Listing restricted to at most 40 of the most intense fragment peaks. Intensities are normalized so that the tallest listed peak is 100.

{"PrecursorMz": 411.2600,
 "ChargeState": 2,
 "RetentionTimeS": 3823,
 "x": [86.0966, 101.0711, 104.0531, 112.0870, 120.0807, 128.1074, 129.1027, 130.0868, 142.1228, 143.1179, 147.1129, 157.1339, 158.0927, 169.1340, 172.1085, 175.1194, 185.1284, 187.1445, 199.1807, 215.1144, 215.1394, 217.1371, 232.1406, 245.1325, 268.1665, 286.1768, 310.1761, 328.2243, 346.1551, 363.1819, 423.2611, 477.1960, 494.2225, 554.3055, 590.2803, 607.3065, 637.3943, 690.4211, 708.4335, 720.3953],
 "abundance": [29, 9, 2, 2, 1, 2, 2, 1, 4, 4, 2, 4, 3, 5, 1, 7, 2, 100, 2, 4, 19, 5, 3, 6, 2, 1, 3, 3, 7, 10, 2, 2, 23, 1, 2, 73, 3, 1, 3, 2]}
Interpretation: LATLLYK
Reliability: probable, 90%
Modifications: none; Chemical formula: C40H68N8O10; Calculated monoisotopic mass: 820.5058 Da; Precursor mass error: -0.5 ppm; Explained intensity: 15%; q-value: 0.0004; Organism: Bombyx mori; Order not fixed by the main ion series: none
Interpreted peaks:
y1	147.1129
y2	310.1761
y3	423.2611
y5	637.3943
y6	708.4335
b2	185.1284
b3	286.1768
y1-H2O	129.1027
y1-NH3	130.0868
y6-H2O	690.4211
b3-H2O	268.1665
a2	157.1339
imm. L/I	86.0966

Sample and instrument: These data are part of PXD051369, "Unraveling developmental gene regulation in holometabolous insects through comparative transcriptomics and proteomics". Species of origin: Bombyx mori. The sample: material: whole animal; time: pupa, day 3 post-pupation; stage: pupa. The peptides come from proteins digested with trypsin. Instrument: Orbitrap Exploris 480, HCD.